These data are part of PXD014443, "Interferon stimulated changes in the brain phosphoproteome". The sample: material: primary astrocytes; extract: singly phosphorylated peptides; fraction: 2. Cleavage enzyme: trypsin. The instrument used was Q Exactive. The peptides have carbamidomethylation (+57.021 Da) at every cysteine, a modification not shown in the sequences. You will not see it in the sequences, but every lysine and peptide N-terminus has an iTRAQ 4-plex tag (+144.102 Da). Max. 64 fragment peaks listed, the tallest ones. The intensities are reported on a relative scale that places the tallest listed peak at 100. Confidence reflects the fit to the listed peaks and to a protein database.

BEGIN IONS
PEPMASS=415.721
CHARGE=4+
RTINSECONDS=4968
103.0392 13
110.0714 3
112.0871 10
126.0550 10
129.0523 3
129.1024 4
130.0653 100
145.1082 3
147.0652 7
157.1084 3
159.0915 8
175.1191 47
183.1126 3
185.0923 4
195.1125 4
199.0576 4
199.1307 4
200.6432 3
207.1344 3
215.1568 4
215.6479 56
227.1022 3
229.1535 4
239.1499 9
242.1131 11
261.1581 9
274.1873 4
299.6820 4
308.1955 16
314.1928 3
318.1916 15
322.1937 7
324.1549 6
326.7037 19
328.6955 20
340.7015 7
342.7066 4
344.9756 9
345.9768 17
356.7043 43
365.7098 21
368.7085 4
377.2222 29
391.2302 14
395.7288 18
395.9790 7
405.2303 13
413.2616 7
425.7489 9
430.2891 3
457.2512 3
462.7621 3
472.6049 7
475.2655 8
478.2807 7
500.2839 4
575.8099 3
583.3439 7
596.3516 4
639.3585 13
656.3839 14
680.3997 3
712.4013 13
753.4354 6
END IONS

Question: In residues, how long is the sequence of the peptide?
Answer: It contains 12 residues.

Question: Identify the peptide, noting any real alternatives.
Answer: VRGWS(+79.97)PPPEVRR (99%)

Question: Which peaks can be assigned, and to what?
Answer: 215.6479 y3^2, 175.1191 y1, 356.7043 b5-98^2, 377.2222 y6^2, 328.6955 y5^2, 656.3839 y5, 391.2302 p-98^4, 639.3585 y5-17, 712.4013 b5-98, 405.2303 b6-98^2, 112.0871 immonium R-17, 425.7489 y7^2, 159.0915 immonium W, 322.1937 b4^2, 413.2616 y3-17, 324.1549 int. PPE, 753.4354 y6, 368.7085 y6-17^2, 229.1535 b3^2, 195.1125 int. PP, 200.6432 b2^2, 157.1084 y1-18, 227.1022 int. PE, 145.1082 tag ion, 314.1928 y2-17, 430.2891 y3, 207.1344 y3-17^2

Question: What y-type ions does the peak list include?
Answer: y1, y3, y5, y6 and y7.